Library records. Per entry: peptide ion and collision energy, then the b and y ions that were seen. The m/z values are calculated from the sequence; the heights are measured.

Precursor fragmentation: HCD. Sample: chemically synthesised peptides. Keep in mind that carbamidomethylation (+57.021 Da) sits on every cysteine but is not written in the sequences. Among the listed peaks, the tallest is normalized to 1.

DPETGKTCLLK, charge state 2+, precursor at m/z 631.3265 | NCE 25
147.113=0.04 "y1"
213.087=0.03 "b2"
260.197=0.02 "y2"
342.130=0.04 "b3"
443.177=0.03 "b4"
460.765=0.02 "y8++"
525.287=0.05 "y9++"
558.274=0.01 "b10++"
573.813=1.00 "y10++"
634.359=0.03 "y5"
762.454=0.01 "y6"
819.476=0.06 "y7"
920.523=0.09 "y8"
1002.456=0.02 "b9"
1049.566=0.03 "y9"
1115.540=0.03 "b10"

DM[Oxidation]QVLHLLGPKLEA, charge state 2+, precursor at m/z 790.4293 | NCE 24
263.070=0.07 "b2"
332.182=0.06 "y3"
391.128=0.12 "b3"
460.277=0.03 "y4"
490.197=0.23 "b4"
557.329=0.18 "y5"
603.281=0.09 "b5"
614.351=0.49 "y6"
624.842=0.08 "b11++"
659.398=0.09 "y12++"
681.384=0.75 "b12++"
727.435=0.17 "y7"
732.916=0.39 "y13++"
740.340=0.12 "b6"
745.905=1.00 "b13++"
840.519=0.11 "y8"
853.424=0.20 "b7"
966.508=0.46 "b8"
977.578=0.23 "y9"
1023.529=0.18 "b9"
1090.662=0.19 "y10"
1189.730=0.03 "y11"
1248.677=0.03 "b11"
1317.789=0.02 "y12"

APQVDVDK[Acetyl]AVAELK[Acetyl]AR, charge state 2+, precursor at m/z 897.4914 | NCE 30
169.097=0.18 "b2"
175.119=0.13 "y1"
246.156=0.14 "y2"
297.156=0.37 "b3"
396.224=0.39 "b4"
416.262=0.21 "y3"
511.251=0.39 "b5"
529.346=0.24 "y4"
610.320=0.20 "b6"
658.388=0.28 "y5"
725.346=0.16 "b7"
729.425=0.77 "y6"
813.446=0.04 "y14++"
828.494=0.58 "y7"
861.973=0.50 "y15++"
895.452=0.15 "b8"
899.531=0.75 "y8"
966.489=0.12 "b9"
1065.557=0.11 "b10"
1069.636=0.53 "y9"
1136.595=0.03 "b11"
1184.663=1.00 "y10"
1283.732=0.47 "y11"
1398.759=0.96 "y12"
1497.827=0.47 "y13"
1625.886=0.14 "y14"

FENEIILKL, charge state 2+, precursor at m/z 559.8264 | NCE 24
132.102=0.18 "y1"
260.197=0.78 "y2"
277.118=1.00 "b2"
373.281=0.37 "y3"
391.161=0.14 "b3"
486.365=0.29 "y4"
494.279=0.03 "b8++"
520.204=0.20 "b4"
599.449=0.17 "y5"
633.288=0.22 "b5"
728.492=0.09 "y6"
746.372=0.21 "b6"
842.535=0.51 "y7"
859.456=0.16 "b7"
971.577=0.08 "y8"

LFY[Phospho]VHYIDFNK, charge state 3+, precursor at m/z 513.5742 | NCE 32
147.113=0.34 "y1"
261.156=0.48 "y2"
370.662=0.13 "b5++"
400.203=0.07 "y6++"
408.224=0.46 "y3"
468.732=0.25 "y7++"
504.189=0.18 "b3"
518.267=0.09 "y8++"
523.251=0.39 "y4"
566.249=0.11 "b8++"
603.258=0.08 "b4"
636.335=0.34 "y5"
639.783=0.62 "b9++"
713.316=1.00 "y10++"
740.317=0.18 "b5"
799.398=0.50 "y6"
903.380=0.22 "b6"
936.457=0.29 "y7"
1016.464=0.02 "b7"
1035.526=0.13 "y8"
1131.491=0.06 "b8"
1278.555=0.02 "y9"